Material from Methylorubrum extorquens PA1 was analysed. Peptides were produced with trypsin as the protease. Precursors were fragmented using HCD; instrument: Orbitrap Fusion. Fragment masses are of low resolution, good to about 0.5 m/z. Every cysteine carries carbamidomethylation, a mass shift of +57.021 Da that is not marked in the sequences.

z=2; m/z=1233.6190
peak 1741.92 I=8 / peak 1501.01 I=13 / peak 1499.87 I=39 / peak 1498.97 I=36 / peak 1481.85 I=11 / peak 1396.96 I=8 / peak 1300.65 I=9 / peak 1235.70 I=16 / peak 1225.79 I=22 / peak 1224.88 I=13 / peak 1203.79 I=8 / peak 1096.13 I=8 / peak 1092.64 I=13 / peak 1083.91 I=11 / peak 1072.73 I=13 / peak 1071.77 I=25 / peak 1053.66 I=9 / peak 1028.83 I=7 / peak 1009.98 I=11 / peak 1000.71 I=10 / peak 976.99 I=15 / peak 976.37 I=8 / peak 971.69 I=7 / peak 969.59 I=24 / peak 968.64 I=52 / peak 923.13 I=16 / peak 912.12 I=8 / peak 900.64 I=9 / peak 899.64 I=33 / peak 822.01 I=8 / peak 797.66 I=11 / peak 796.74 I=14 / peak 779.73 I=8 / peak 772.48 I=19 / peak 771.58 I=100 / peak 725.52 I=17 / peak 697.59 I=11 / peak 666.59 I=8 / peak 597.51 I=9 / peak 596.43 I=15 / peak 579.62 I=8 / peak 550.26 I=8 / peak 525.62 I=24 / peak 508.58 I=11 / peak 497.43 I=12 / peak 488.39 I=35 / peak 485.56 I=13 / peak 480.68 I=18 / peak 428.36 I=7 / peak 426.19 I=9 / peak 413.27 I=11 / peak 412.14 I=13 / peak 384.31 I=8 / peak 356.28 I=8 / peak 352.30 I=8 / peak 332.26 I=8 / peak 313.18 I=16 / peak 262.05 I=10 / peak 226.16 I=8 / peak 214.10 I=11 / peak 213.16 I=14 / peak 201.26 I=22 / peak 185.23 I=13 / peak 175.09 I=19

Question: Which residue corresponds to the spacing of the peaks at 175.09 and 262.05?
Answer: The gap comes to 86.96. The residue that fits is serine (S), residue mass 87.03.

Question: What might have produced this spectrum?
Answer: VLAQLAEAGDPTNDATKPWPESR
Certainty: very high

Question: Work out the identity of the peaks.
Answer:
y6: 771.58
b10: 968.64
y13 iso1: 1499.87
y13: 1498.97
y4: 488.39
y7: 899.64
y9: 1071.77
b5: 525.62
b10 iso1: 969.59
y6 iso1: 772.48
y1: 175.09
b7: 725.52
b6: 596.43
b2: 213.16
b8: 796.74
y9 iso1: 1072.73
b4: 412.14
p-H2O++: 1224.88
a2: 185.23
a5: 497.43
b5-NH3: 508.58
y13-NH3: 1481.85
a7: 697.59
y8: 1000.71
y2: 262.05
y7 iso1: 900.64
y9-H2O: 1053.66
y11: 1300.65
b6-NH3: 579.62
a4: 384.31
b8-NH3: 779.73
y16: 1741.92
y18++: 971.69

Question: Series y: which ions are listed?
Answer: y1, y2, y4, y6, y7, y8, y9, y11, y13, y16 and y18.